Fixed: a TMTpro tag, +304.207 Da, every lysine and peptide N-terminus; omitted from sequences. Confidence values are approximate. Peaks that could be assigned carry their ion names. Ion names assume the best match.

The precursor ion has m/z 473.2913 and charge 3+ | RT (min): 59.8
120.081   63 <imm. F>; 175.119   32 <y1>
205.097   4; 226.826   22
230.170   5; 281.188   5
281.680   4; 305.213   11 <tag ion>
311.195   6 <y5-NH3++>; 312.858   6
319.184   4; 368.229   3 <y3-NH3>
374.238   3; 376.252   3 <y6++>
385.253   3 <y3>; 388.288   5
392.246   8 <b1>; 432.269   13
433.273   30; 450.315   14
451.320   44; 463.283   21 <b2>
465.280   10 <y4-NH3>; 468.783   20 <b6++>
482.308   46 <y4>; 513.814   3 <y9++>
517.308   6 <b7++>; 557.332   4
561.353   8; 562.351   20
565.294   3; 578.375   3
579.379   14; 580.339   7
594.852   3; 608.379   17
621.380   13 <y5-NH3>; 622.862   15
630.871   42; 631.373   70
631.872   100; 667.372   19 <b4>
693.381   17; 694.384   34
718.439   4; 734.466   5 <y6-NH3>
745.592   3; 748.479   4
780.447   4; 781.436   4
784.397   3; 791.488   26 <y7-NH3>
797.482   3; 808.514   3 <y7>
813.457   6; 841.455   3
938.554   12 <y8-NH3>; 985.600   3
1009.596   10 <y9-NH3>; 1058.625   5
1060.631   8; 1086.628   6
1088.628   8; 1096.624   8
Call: SAFGIRPPLR (firm, 99%)
Molecular formula: C59[13C]7H109N17[15N]2O15
Calculated monoisotopic mass: 1416.8526 Da
Mass error: -0.4 ppm
Explained intensity: 35%
Peptide ends: one end was not made by the enzyme
Order not shown by the fragments: I5-R6, P8-L9

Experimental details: Proteins were digested with trypsin. Data were collected on Orbitrap Fusion Lumos.